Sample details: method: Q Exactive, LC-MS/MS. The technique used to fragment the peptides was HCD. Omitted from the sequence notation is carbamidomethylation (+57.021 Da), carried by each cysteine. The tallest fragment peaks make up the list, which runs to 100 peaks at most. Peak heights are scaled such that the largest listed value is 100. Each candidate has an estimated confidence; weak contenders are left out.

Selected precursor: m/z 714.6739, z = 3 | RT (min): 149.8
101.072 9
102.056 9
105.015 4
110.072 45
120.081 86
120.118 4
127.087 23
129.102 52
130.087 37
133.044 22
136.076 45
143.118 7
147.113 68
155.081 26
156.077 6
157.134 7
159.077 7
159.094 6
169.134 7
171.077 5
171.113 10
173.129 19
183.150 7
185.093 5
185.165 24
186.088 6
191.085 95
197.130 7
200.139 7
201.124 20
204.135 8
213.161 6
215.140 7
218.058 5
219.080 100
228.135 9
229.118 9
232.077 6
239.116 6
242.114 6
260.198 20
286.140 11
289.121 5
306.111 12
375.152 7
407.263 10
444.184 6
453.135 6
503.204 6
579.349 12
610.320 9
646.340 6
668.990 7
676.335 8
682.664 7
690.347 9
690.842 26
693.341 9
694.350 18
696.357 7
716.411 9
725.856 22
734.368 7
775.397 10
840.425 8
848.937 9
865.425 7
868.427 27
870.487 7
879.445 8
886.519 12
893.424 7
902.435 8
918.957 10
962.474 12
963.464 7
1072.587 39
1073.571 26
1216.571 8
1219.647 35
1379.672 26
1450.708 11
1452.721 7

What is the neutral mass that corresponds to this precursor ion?
(m/z − 1.00728) × 3 = 2141.000 Da.

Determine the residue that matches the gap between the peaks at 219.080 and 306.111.
Taking the difference yields 87.031, in agreement with serine (S), residue mass 87.032.

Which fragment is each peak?
y1 +K (147.113) | y2 +L (260.198) | y3 +F (407.263) | y3++ (204.135) | y5 +TA (579.349) | y6 +H (716.411) | y8 +GI (886.519) | y10 +GE (1072.587) | y11 +F (1219.647) | y11++ (610.320) | y12 +C (1379.672) | y12++ (690.347) | y13 +A (1450.708) | y13++ (725.856) | y14++ +V (775.397) | y16++ +GE (868.427) | y17++ +T (918.957) | y18++ +S (962.474) | b2 +M[Oxidation]A (219.080) | b3 +S (306.111) | y1-H2O (129.102) | y1-NH3 (130.087) | b2-CH4SO (155.081) | b3-CH4SO (242.114) | a2 (191.085) | precursor-CH4SO+++ (693.341) | internal VA-CO (143.118) | internal AS (159.077) | internal VA (171.113) | internal EV-CO (201.124) | internal EV (229.118) | internal AC (232.077) | internal HT (239.116) | internal GEV (286.140) | internal STGE (375.152) | imm E (102.056) | imm H (110.072) | imm F (120.081) | imm C(cam) (133.044)

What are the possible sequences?
M[Oxidation]ASTGEVACFGEGIHTAFLK
Probability correct: 99%
Lower-ranked matches: none